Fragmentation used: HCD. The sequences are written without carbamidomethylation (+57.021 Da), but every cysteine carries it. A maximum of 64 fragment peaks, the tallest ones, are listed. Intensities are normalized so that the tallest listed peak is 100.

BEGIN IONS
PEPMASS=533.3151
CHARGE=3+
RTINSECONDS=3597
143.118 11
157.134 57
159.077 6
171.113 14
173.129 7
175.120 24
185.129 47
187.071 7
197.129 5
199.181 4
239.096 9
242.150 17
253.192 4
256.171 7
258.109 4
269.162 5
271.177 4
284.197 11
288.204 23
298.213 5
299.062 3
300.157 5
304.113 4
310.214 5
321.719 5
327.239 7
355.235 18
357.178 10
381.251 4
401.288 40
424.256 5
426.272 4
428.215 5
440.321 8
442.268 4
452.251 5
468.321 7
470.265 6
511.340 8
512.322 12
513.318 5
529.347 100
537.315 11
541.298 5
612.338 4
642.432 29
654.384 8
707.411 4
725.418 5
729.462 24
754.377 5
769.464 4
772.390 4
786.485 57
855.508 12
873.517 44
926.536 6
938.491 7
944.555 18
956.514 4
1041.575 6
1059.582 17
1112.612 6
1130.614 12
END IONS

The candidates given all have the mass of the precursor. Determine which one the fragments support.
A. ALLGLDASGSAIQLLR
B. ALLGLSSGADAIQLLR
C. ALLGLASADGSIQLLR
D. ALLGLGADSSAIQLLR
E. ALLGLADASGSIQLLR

ALLGLADASGSIQLLR, choice E. Ion types: b and y; matched: 15 for A, 13 for B, 16 for C, 13 for D and 20 for E.

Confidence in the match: 99%
Fragment assignments:
175.120,y1 +R
288.204,y2 +L
401.288,y3 +L
529.347,y4 +Q
642.432,y5 +I
321.719,y5++
729.462,y6 +S
786.485,y7 +G
873.517,y8 +S
944.555,y9 +A
1059.582,y10 +D
1130.614,y11 +A
707.411,y14++ +LGL
185.129,b2 +AL
298.213,b3 +L
355.235,b4 +G
468.321,b5 +L
654.384,b7 +AD
725.418,b8 +A
956.514,b11 +SGS
271.177,y2-NH3
511.340,y4-H2O
512.322,y4-NH3
769.464,y7-NH3
855.508,y8-H2O
926.536,y9-H2O
1041.575,y10-H2O
1112.612,y11-H2O
938.491,b11-H2O
157.134,a2
327.239,a4
440.321,a5
143.118,int(LG-CO)
159.077,int(AS)
171.113,int(LG)
187.071,int(AD)
242.150,int(IQ)
258.109,int(ADA)
284.197,int(LLG)
300.157,int(LAD)
357.178,int(GLAD)
442.268,int(SIQL)